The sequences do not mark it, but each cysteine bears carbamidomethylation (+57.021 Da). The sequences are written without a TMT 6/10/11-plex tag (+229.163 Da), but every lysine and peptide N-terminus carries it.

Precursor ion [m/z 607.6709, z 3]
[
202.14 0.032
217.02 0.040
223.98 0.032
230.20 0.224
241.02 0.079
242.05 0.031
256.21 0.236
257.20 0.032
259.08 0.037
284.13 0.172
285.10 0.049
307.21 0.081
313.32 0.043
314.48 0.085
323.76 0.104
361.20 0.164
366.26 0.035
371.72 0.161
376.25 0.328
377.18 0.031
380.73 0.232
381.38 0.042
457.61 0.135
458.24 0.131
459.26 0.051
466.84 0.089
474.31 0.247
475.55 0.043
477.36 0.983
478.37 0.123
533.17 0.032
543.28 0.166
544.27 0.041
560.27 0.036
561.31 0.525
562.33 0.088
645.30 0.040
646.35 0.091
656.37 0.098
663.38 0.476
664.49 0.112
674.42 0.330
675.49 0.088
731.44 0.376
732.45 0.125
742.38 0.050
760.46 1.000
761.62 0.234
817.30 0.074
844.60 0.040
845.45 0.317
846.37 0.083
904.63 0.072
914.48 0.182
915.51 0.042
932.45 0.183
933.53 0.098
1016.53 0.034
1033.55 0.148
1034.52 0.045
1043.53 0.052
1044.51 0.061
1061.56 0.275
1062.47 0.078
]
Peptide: MLSLGNSEPWTK
P(correct): 0.99
Calculated mass: 1819.9908 Da; Precursor error: +0.0 ppm; Intensity explained: 75%; Bond coverage: 10 of 11; Source protein: Angiotensin-converting enzyme 2 (Ace2, Q8R0I0); Residues: 557-568; Precursor neutral mass: 1819.991 Da; Stretches of unproven order: L4-G5
Peak labels:
361.20	b1
376.25	y1
377.18	y1 iso1
380.73	y4^2+
466.84	b7^2+
474.31	b2
477.36	y2
478.37	y2 iso1
543.28	b3-H2O
544.27	b3-H2O iso1
561.31	b3
562.33	b3 iso1
645.30	y3-H2O
646.35	y3-NH3 or a4
656.37	b4-H2O
663.38	y3
664.49	y3 iso1
674.42	b4 or y10^2+
731.44	b5
732.45	b5 iso1
742.38	y4-H2O
760.46	y4
761.62	y4 iso1
845.45	b6
846.37	b6 iso1
914.48	b7-H2O
932.45	b7
933.53	b7 iso1
1043.53	b8-H2O
1044.51	b8-NH3
1061.56	b8
1062.47	b8 iso1

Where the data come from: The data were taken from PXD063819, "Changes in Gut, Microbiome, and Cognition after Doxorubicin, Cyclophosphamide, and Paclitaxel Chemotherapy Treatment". Sample: Mus musculus. The peptides result from digestion with trypsin. Instrument used: Orbitrap Eclipse. Low-resolution MS/MS; allow 0.5 m/z on fragment masses.